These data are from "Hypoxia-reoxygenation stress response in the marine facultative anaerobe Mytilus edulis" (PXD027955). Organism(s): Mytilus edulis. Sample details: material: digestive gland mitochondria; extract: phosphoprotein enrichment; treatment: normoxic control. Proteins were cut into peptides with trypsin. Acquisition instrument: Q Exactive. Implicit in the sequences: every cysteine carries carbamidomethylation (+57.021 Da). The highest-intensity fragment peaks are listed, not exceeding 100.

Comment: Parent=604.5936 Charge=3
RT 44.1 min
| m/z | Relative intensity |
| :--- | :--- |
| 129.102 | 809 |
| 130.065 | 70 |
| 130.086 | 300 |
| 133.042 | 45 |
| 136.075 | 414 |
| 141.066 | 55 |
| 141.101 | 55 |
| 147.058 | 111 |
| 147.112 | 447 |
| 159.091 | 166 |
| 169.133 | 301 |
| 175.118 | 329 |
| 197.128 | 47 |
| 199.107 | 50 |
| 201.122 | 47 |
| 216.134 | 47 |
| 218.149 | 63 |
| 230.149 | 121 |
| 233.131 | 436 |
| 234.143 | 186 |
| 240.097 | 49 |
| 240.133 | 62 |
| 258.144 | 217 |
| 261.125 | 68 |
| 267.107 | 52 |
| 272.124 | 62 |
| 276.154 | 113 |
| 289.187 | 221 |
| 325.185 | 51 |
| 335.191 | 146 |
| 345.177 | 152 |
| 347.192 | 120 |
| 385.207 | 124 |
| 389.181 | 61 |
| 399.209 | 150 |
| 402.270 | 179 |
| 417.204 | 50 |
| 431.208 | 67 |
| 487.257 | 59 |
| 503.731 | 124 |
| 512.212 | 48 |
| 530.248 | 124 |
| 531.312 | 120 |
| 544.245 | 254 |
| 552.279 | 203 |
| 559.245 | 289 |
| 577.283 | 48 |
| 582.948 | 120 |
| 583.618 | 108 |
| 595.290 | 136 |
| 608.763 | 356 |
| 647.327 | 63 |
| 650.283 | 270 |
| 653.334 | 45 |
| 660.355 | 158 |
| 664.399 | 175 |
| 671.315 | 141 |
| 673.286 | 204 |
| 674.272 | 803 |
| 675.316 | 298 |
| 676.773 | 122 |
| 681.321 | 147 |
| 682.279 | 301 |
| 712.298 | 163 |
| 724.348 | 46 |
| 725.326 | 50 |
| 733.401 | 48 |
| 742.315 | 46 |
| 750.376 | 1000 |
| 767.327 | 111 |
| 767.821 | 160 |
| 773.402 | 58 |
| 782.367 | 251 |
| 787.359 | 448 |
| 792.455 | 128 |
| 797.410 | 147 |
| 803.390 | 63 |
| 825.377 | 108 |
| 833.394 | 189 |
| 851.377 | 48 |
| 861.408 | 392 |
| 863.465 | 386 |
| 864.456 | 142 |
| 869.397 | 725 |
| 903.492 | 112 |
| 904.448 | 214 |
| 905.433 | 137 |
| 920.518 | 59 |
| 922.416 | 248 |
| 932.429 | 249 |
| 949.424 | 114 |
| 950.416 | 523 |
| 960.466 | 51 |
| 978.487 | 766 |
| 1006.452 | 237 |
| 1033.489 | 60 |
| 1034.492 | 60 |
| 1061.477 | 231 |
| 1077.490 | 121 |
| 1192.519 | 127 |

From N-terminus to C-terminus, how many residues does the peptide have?
15 residues.

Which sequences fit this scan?
M(+15.99)LQACDAHSTEYVDR
Confidence: 99%

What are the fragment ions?
- imm. C(cam), 133.042
- imm. Y, 136.075
- y1, 175.118
- b2-CH4SO, 197.128
- a2, 233.131
- b2, 261.125
- b3-CH4SO, 325.185
- b3, 389.181
- y8²⁺, 503.731
- y9-H2O²⁺, 530.248
- y4, 552.279
- y11²⁺, 676.773
- y5, 681.321
- b7-CH4SO, 742.315
- y13-H2O²⁺, 767.327
- y13-NH3²⁺, 767.821
- y6, 782.367
- y7-H2O, 851.377
- y7, 869.397
- y8, 1006.452
- y9, 1077.490
- y10, 1192.519

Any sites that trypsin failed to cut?
Missed cleavages: none.

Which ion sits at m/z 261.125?
m/z 261.125 is b2: the first 2 residues (ML), charge 1+.

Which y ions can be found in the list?
y1, y4, y5, y6, y7, y8, y9, y10 and y11.